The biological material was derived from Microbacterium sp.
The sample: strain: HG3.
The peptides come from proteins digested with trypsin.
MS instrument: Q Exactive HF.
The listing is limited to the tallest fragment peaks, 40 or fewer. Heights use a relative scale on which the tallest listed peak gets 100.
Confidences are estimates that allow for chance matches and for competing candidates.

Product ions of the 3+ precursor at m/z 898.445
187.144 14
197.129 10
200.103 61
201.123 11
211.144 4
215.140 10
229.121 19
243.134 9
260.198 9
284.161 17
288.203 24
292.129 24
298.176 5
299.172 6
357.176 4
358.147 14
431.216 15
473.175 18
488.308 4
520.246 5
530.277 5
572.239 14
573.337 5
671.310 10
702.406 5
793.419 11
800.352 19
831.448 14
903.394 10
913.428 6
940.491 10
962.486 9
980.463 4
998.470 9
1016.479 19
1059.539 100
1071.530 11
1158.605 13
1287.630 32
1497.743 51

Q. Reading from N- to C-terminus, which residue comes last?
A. Lysine [K].

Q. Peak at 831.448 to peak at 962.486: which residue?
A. Gap 131.038: methionine (M), residue mass 131.040.

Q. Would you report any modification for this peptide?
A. No modifications to list.

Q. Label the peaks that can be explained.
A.
y9: 1059.539
y13-NH3: 1497.743
int. YQ: 292.129
b9: 1016.479
int. EV: 229.121
b3-H2O: 284.161
b4: 431.216
int. TL-CO: 187.144
int. PMEDV: 572.239
y7: 831.448
y10: 1158.605
int. EV-CO: 201.123
int. PMEDVV: 671.310
b8: 903.394
int. TL: 215.140
int. VP: 197.129
y2: 260.198
y8: 962.486
int. LE: 243.134
b9-H2O: 998.470
b5: 530.277
y6: 702.406
int. QVE: 357.176
y4: 488.308

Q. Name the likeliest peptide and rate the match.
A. STLEVEDEIYQVEVPMEDVVEIK
Confidence in the match: 99%
Looks chimeric with: AQVPLSEMFGYIGDLR (2+), giving b2 200.103, y2 288.203, b3 299.172, y5 573.337, y7 793.419, y8 940.491, y9 1071.530